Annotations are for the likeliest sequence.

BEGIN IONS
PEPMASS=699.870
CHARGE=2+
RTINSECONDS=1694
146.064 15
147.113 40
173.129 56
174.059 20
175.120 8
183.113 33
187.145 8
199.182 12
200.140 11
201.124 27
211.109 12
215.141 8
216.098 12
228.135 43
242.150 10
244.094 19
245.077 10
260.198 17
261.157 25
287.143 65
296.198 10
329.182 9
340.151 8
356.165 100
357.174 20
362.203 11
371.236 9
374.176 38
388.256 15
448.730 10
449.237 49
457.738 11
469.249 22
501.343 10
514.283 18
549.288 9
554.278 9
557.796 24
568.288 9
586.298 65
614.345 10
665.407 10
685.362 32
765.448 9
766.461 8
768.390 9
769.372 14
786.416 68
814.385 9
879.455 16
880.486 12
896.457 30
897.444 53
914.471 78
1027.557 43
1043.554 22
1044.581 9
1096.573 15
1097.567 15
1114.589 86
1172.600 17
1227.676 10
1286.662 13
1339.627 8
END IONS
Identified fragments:
- 147.113: y1 +K
- 260.198: y2 +L
- 388.256: y3 +Q
- 501.343: y4 +I
- 765.448: y6 +TY
- 586.298: y9++ +EYN
- 228.135: b2 +IN
- 357.174: b3 +E
- 211.109: b2-NH3
- 340.151: b3-NH3
- 200.140: a2
- 329.182: a3
Top hit: INEYNTYIQLK - 99%
Elemental formula: C64H99N15O20; Calculated mass: 1397.7191 Da; Intensity explained: 17%; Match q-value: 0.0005; Precursor neutral mass: 1397.725 Da; Stretches of unproven order: I1-N2, Y4-N5, T6-Y7

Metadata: Sample details: organism: Plasmodium falciparum; strain: NF54; extract: streptavidin pull-down of biotinylated proteins; method: nanoLC-MS/MS Orbitrap Exploris 480 DDA positive mode. The digest was prepared with trypsin. For these spectra the fragmentation method was HCD.